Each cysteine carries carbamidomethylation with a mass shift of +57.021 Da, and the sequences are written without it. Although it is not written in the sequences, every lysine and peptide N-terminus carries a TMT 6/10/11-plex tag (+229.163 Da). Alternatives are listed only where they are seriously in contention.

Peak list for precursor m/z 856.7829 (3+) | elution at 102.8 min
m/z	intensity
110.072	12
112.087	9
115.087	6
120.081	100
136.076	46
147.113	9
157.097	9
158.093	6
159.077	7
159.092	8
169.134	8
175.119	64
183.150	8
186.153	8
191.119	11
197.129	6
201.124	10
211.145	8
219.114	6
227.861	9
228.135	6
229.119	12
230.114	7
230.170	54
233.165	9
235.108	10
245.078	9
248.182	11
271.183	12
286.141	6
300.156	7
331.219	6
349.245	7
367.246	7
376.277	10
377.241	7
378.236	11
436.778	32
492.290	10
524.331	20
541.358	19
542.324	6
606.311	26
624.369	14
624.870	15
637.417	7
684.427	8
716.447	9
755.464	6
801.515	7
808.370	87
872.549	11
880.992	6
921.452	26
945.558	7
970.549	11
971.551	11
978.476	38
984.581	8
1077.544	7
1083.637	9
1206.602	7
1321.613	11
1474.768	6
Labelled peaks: 112.087 (immonium R-NH3); 120.081 (immonium F); 157.097 (internal GV); 158.093 (y1-NH3); 175.119 (y1); 183.150 (internal LP-CO); 191.119 (internal AF-CO); 201.124 (internal DI-CO); 211.145 (internal LP); 219.114 (internal AF); 229.119 (internal DI); 230.170 (cleaved tag); 245.078 (internal ED); 271.183 (y4++); 286.141 (internal DIG); 300.156 (internal LDA); 331.219 (y2); 349.245 (a1); 367.246 (internal PIR); 377.241 (b1); 436.778 (y7++); 524.331 (y4-NH3); 541.358 (y4); 542.324 (y9-NH3++); 606.311 (b3); 624.369 (y10++); 624.870 (y10++ isotope); 637.417 (y5-NH3); 801.515 (y6); 808.370 (b5); 872.549 (y7); 880.992 (y15++); 921.452 (b6); 970.549 (y8-NH3); 971.551 (y8-NH3 isotope); 978.476 (b7); 1077.544 (b8); 1083.637 (y9-NH3); 1321.613 (b10); 1474.768 (y12-NH3)
First choice: FNDSDIGVEDFLDAFLPIRR 0.99
Mods: only the fixed ones
Molecular formula: C114[13C]4H179N28[15N]O35
Precursor mass error: +1.8 ppm
Order not shown by the fragments: N2-D3, S4-D5, E9-D10, F11-D13, F15-L16, P17-I18

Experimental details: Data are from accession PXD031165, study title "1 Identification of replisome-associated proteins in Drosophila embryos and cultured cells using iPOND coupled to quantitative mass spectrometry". In terms of species, the sample is from Drosophila melanogaster. Sample conditions: extract: iPOND streptavidin pull-down of EdU-labelled nascent chromatin; multiplexed conditions: EdU pulse and thymidine chase replicates. The protein sample was treated with trypsin for digestion. The peptide ions were fragmented by HCD.